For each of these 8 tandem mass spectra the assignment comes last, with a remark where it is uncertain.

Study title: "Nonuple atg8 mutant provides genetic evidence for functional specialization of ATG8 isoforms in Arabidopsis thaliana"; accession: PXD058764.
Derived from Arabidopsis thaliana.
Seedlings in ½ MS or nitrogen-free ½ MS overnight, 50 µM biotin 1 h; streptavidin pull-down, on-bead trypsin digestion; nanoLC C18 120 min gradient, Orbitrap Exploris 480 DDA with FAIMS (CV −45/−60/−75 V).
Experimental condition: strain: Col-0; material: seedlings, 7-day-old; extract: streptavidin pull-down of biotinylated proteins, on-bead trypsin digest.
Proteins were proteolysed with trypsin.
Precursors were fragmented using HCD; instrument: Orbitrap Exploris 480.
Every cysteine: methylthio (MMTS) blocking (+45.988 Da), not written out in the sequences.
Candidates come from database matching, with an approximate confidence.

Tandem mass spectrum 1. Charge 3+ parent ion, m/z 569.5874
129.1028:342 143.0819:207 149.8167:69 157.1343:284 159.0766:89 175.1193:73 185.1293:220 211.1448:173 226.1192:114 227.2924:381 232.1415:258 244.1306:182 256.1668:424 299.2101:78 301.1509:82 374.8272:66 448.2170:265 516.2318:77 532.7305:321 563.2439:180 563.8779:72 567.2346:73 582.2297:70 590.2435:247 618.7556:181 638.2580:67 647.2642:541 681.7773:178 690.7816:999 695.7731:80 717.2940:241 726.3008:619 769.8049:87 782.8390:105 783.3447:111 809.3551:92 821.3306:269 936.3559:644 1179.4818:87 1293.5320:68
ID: AALASGGN[Deamidated]KDEEDSEGR - almost certain
Monoisotopic mass: 1705.7391 Da | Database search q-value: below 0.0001 | Residues the ladder does not order: S14-E15
What each peak is: 143.0819 b2, 157.1343 int. AL-CO, 159.0766 int. AS, 175.1193 y1, 185.1293 int. AL, 232.1415 y2, 244.1306 int. N[Deamidated]K, 256.1668 b3, 301.1509 int. GN[Deamidated]K, 448.2170 y4, 532.7305 y9++, 563.2439 y5, 590.2435 y10++, 618.7556 y11++, 638.2580 y12-H2O++, 647.2642 y12++, 681.7773 y13-H2O++, 690.7816 y13++, 717.2940 y14-H2O++, 726.3008 y14++, 782.8390 y15++, 783.3447 y15++ M+1, 809.3551 y16-H2O++, 821.3306 y7, 936.3559 y8, 1179.4818 y10, 1293.5320 y12

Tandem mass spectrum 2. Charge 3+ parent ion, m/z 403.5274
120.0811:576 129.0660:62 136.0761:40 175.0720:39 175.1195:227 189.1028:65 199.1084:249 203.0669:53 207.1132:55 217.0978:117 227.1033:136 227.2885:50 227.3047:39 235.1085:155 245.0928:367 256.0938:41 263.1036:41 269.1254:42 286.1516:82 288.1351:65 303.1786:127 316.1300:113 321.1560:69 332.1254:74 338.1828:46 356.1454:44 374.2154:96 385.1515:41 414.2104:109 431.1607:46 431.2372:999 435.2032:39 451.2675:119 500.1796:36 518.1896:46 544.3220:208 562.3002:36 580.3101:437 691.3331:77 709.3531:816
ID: D[Dehydrated]FADSFLGAQR - more likely than not; or DFAD[Dehydrated]SFLGAQR - less likely; or DFADS[Dehydrated]FLGAQR - less likely
The site of the modification is ambiguous.
What each peak is (top candidate): 120.0811 imm. F, 129.0660 int. GA, 175.0720 int. DS-CO, 175.1195 y1, 203.0669 int. DS, 207.1132 int. SF-CO, 217.0978 a2, 235.1085 int. SF, 245.0928 b2, 286.1516 y2-NH3, 288.1351 a3, 303.1786 y2, 316.1300 b3, 374.2154 y3, 414.2104 y4-NH3, 431.1607 b4, 431.2372 y4, 500.1796 b5-H2O, 518.1896 b5, 544.3220 y5

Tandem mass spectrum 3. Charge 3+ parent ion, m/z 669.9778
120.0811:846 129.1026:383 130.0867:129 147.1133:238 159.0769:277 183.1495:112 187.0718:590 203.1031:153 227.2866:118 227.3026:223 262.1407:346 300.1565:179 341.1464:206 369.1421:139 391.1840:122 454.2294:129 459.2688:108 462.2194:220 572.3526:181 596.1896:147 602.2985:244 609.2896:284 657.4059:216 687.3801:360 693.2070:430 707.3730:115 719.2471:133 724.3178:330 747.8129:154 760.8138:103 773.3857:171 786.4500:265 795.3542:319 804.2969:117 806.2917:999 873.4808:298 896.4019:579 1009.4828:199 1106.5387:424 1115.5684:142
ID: TEDPLDSDN[Deamidated]FSVDLNGLR - more likely than not; or TEDPLDSDNFSVDLNGLR with an M+1 precursor - less likely
A deamidated peptide is hard to tell from a heavier isotope of the unmodified one.
What each peak is (top candidate): 120.0811 imm. F, 203.1031 a2, 459.2688 y4, 572.3526 y5, 687.3801 y6, 786.4500 y7, 873.4808 y8

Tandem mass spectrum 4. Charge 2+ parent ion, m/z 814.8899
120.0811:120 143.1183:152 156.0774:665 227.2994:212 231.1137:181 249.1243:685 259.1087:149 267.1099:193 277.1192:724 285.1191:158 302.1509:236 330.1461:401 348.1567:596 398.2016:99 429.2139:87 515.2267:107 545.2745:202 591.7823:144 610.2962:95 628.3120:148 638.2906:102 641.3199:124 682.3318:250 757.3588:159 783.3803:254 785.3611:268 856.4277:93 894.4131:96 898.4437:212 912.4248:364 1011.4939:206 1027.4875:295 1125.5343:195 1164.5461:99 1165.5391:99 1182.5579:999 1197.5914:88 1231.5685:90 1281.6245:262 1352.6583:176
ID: EFAVGNVETHFIEH - almost certain
Monoisotopic mass: 1627.7631 Da | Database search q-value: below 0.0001 | Residues the ladder does not order: E1-F2
What each peak is: 120.0811 imm. F, 156.0774 y1, 249.1243 a2, 259.1087 b2-H2O, 267.1099 y2-H2O, 277.1192 b2, 285.1191 y2, 330.1461 b3-H2O, 348.1567 b3, 398.2016 y3, 429.2139 b4-H2O, 515.2267 int. ETHF, 545.2745 y4, 591.7823 y10++, 641.3199 y11++, 682.3318 y5, 783.3803 y6, 894.4131 y7-H2O, 912.4248 y7, 1011.4939 y8, 1125.5343 y9, 1164.5461 y10-H2O, 1165.5391 y10-NH3, 1182.5579 y10, 1231.5685 b11, 1281.6245 y11, 1352.6583 y12

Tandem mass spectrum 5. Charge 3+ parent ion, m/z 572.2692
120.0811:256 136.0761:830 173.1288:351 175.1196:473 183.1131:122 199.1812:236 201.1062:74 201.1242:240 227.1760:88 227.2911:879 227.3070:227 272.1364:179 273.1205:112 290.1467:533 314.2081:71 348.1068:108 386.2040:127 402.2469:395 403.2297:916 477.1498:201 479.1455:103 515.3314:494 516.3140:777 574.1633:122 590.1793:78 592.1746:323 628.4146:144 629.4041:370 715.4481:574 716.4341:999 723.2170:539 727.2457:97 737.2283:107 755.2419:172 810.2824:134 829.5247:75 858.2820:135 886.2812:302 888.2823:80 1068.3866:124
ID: MPCTEDYLSLILN[Deamidated]R - almost certain
Monoisotopic mass: 1713.7776 Da | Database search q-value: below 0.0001 | Residues the ladder does not order: M1-T4, E5-D6
What each peak is: 136.0761 imm. Y, 173.1288 int. LS-CO, 175.1196 y1, 183.1131 int. LS-H2O, 199.1812 int. LI-CO, 201.1062 a2, 201.1242 int. LS, 227.1760 int. LI, 272.1364 y2-H2O, 273.1205 y2-NH3, 290.1467 y2, 314.2081 int. LSL, 348.1068 int. PCT, 386.2040 y3-NH3, 403.2297 y3, 477.1498 int. PCTE, 479.1455 b4, 516.3140 y4, 590.1793 b5-H2O, 592.1746 int. PCTED, 629.4041 y5, 716.4341 y6, 723.2170 b6, 755.2419 int. PCTEDY, 829.5247 y7, 858.2820 a7, 886.2812 b7, 1068.3866 b9-H2O

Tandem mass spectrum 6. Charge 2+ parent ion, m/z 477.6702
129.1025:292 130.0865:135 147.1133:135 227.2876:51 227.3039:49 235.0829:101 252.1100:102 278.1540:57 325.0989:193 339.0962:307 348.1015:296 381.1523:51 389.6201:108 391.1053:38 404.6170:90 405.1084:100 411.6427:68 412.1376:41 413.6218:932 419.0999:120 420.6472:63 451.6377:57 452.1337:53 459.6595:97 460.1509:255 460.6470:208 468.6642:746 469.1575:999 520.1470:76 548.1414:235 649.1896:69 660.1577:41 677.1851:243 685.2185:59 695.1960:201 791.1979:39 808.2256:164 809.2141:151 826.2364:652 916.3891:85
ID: NHEEEMK with a calcium ion in place of two protons (+37.947 Da) (unlocalised) - highly likely
What each peak is: 129.1025 y1-H2O, 130.0865 y1-NH3, 147.1133 y1, 235.0829 b2-NH3, 252.1100 b2, 278.1540 y2, 339.0962 b5++, 391.1053 a3, 404.6170 b6++, 411.6427 y6-H2O++, 412.1376 y6-NH3++, 419.0999 b3, 420.6472 y6++, 468.6642 precursor-H2O++, 469.1575 precursor-NH3++, 520.1470 a4, 548.1414 b4, 649.1896 a5, 660.1577 b5-NH3, 677.1851 b5, 685.2185 y5-H2O, 791.1979 b6-NH3, 808.2256 b6

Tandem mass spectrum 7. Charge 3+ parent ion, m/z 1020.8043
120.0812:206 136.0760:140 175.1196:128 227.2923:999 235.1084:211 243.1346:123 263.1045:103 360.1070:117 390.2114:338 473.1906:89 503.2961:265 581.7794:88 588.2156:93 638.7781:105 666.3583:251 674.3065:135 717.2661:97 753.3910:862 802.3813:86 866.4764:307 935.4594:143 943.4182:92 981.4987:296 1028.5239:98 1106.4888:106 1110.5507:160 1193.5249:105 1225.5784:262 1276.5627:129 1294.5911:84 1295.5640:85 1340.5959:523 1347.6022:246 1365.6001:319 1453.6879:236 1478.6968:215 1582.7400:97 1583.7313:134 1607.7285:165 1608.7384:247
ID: DFETAIQ[Deamidated]HYSTAIEIDDEDISYLTNR - highly likely
Monoisotopic mass: 3059.3884 Da | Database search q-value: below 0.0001 | Residues the ladder does not order: D1-F2, E3-H8, T11-A12, T24-N25
What each peak is: 120.0812 imm. F, 136.0760 imm. Y, 175.1196 y1, 235.1084 a2, 243.1346 int. IQ[Deamidated], 263.1045 b2, 360.1070 int. DDE, 390.2114 y3, 473.1906 int. EIDD, 503.2961 y4, 638.7781 b11-H2O++, 666.3583 y5, 674.3065 b12-H2O++, 753.3910 y6, 866.4764 y7, 943.4182 b8, 981.4987 y8, 1106.4888 b9, 1110.5507 y9, 1193.5249 b10, 1225.5784 y10, 1276.5627 b11-H2O, 1340.5959 y11, 1347.6022 b12-H2O, 1365.6001 b12, 1453.6879 y12, 1478.6968 b13, 1582.7400 y13, 1583.7313 y13 M+1, 1607.7285 b14, 1608.7384 b14 M+1

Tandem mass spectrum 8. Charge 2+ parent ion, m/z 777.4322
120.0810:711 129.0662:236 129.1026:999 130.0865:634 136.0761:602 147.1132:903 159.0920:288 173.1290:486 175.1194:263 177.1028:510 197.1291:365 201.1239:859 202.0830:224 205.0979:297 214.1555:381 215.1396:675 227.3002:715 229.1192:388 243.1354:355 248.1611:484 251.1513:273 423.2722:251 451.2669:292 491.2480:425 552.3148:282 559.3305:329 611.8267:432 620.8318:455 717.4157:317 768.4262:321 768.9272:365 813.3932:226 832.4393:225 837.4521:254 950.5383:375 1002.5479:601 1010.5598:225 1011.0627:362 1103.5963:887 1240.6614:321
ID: SLLHTAVDLINETK - almost certain
Monoisotopic mass: 1552.8461 Da | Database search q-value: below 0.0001 | Residues the ladder does not order: S1-L2, A6-V7, N11-E12
What each peak is: 129.1026 y1-H2O, 130.0865 y1-NH3, 147.1132 y1, 173.1290 a2, 201.1239 b2, 229.1192 int. DL, 248.1611 y2, 251.1513 int. LH, 423.2722 a4, 451.2669 b4, 491.2480 y4, 552.3148 b5, 611.8267 y11-H2O++, 620.8318 y11++, 717.4157 y6, 768.4262 precursor-H2O++, 768.9272 precursor-H2O++ M+1, 832.4393 y7, 837.4521 b8, 950.5383 b9, 1002.5479 y9, 1103.5963 y10, 1240.6614 y11